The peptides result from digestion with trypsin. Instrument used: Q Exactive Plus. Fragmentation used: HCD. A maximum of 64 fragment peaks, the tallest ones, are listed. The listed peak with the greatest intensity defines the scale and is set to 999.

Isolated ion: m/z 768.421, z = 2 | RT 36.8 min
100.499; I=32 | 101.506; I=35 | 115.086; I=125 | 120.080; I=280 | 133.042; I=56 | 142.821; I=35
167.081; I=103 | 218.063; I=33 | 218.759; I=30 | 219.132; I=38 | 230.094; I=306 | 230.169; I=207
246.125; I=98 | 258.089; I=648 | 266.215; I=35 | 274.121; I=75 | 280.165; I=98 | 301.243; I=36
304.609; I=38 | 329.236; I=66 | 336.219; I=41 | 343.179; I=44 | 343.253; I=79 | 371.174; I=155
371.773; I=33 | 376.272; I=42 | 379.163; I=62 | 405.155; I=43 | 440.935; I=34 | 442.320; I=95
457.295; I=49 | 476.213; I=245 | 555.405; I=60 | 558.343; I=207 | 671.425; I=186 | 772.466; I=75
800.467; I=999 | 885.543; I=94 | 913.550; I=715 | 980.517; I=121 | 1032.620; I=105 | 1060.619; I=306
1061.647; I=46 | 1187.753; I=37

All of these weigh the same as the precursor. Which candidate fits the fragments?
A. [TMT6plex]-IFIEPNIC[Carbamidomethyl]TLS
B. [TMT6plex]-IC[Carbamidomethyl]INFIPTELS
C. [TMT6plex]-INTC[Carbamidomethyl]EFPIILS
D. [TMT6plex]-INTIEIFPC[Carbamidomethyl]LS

Candidate D.

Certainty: 99%
Marked peaks: 219.132: y2 | 379.163: y3 | 476.213: y4 | 343.253: b1 | 457.295: b2 | 558.343: b3 | 671.425: b4 | 800.467: b5 | 913.550: b6 | 1060.619: b7 | 1032.620: a7 | 230.094: PC[Carbamidomethyl]-28 internal | 246.125: C[Carbamidomethyl]L-28 internal | 258.089: PC[Carbamidomethyl] internal | 274.121: C[Carbamidomethyl]L internal | 371.174: PC[Carbamidomethyl]L internal | 405.155: FPC[Carbamidomethyl] internal | 120.080: F immonium | 133.042: C(cam) immonium | 230.169: intact tag